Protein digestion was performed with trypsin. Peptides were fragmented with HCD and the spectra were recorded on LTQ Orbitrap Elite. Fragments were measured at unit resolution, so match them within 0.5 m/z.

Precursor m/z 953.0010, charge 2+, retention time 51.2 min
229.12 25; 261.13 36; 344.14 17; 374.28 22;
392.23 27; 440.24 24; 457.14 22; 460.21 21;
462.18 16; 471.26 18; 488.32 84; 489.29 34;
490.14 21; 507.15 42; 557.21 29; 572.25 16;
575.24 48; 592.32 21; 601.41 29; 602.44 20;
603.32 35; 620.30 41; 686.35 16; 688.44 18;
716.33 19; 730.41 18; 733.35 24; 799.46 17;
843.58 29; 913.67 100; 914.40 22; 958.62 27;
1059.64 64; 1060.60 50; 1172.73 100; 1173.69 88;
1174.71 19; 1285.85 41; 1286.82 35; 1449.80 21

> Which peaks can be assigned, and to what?
261.13 y2; 374.28 y3; 488.32 y4; 601.41 y5; 730.41 y6; 843.58 y7; 958.62 y8; 1059.64 y9; 1172.73 y10; 1285.85 y11; 229.12 b2; 457.14 b5; 620.30 b6; 733.35 b7; 471.26 y4-NH3; 440.24 b5-NH3; 603.32 b6-NH3; 716.33 b7-NH3; 592.32 a6; 489.29 y4 isotope; 1060.60 y9 isotope; 1173.69 y10 isotope; 1286.82 y11 isotope

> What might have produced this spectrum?
IDGGNYILTDIEININK
Posterior probability: 0.99